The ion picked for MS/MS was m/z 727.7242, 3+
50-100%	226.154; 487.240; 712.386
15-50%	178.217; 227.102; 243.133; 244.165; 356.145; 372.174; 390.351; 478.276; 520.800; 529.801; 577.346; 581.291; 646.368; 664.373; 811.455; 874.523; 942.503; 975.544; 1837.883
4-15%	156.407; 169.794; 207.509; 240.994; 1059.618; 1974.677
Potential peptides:
1. QVHLVSPLTTYMVPKPEEI, probability 99%
Mods: none
Precursor mass error: -2.0 ppm
Matched intensity: 70%
From protein: Lipid scramblase CLPTM1L (CLPTM1L, Q96KA5)
Taxon: Homo sapiens
Order not fixed by the main ion series: Q1-L4, P7-L8, T9-Y11, P14-K15, P16-I19
Fragment ions: internal PK at 226.154, internal PE at 227.102, y2-18 at 243.133, internal PEE at 356.145, y3-18 at 372.174, b4 at 478.276, y4 at 487.240, b10-18^2 at 529.801, b5 at 577.346, internal PKPEE at 581.291, b6-18 at 646.368, b6 at 664.373, y6 at 712.386, y7 at 811.455, b8 at 874.523, y8 at 942.503

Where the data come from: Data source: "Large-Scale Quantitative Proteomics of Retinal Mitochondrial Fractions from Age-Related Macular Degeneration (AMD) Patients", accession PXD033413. Organism(s): Homo sapiens. Experimental condition: material: retinal pigment epithelium, organelle-enriched fraction; clinical group: early AMD (Minnesota Grading System stage 2). The protease here was trypsin. Tandem mass spectra were obtained on Orbitrap Fusion Lumos.